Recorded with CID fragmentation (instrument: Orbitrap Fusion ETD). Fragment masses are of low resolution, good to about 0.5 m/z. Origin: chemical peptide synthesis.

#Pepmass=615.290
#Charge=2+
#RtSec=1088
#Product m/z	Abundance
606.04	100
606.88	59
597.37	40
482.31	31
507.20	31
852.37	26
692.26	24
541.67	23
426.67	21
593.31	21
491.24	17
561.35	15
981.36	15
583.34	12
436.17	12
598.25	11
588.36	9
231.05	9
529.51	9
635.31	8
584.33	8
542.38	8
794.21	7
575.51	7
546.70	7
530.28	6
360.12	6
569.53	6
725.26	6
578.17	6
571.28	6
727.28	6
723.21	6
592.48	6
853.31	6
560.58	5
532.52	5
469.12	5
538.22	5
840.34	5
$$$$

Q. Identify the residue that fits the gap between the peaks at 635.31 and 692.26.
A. With a residue mass of 57.02, glycine (G) matches the gap of 56.95.

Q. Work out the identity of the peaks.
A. [(436.17, "y3+"), (507.20, "y4+"), (635.31, "y5+"), (692.26, "y6+"), (852.37, "y7+"), (426.67, "y7++"), (981.36, "y8+"), (491.24, "y8++"), (541.67, "y9++"), (538.22, "b4+"), (723.21, "b6+"), (794.21, "b7+"), (482.31, "y8-H2O++"), (231.05, "b2-H2O+"), (360.12, "b3-H2O+"), (578.17, "b5-NH3+"), (606.04, "p-H2O++"), (853.31, "y7+ isotope")]

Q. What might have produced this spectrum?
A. FTEC(cam)GKAFNR (prob. 0.99)

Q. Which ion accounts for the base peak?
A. m/z 606.04 is p-H2O++: the whole peptide after loss of water.